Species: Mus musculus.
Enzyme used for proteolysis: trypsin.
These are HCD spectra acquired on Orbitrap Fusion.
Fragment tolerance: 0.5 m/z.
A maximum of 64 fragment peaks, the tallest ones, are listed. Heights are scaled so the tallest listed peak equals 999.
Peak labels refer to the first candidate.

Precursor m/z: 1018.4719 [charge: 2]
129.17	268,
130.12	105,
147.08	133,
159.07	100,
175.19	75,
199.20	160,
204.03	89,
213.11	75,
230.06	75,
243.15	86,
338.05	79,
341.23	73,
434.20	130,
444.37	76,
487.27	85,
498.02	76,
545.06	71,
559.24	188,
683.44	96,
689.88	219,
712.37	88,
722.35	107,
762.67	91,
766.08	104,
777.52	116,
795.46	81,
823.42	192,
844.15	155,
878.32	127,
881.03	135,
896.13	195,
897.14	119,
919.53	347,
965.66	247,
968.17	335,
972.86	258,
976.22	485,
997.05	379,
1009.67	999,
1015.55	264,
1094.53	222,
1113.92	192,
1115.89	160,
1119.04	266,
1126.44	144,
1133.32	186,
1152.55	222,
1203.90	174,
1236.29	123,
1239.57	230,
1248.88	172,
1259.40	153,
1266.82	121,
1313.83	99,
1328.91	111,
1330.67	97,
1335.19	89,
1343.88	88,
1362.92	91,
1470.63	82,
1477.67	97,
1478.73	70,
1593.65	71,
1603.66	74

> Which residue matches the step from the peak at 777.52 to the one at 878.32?
The residue matching the gap of 100.80 is threonine (T), residue mass 101.05.

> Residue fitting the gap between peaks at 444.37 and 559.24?
A difference of 114.87 is observed; it matches aspartate (D), residue mass 115.03.

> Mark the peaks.
147.08 y1 | 434.20 y3 | 777.52 y6 | 878.32 y7 | 1015.55 y8 | 1330.67 y11 | 1477.67 y12 | 919.53 y16++ | 968.17 y17++ | 199.20 b2 | 444.37 b5 | 559.24 b6 | 1259.40 b12 | 129.17 y1-H2O | 230.06 y2-H2O | 1470.63 b14-H2O | 1009.67 parent-H2O++ | 159.07 immonium W | 1478.73 y12 M+1

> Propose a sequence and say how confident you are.
TPTSGDFSDLHTQTNWTK
Certainty: almost certain

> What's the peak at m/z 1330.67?
Assignment for m/z 1330.67: y11, i.e. the last 11 residues (SDLHTQTNWTK), charge 1+.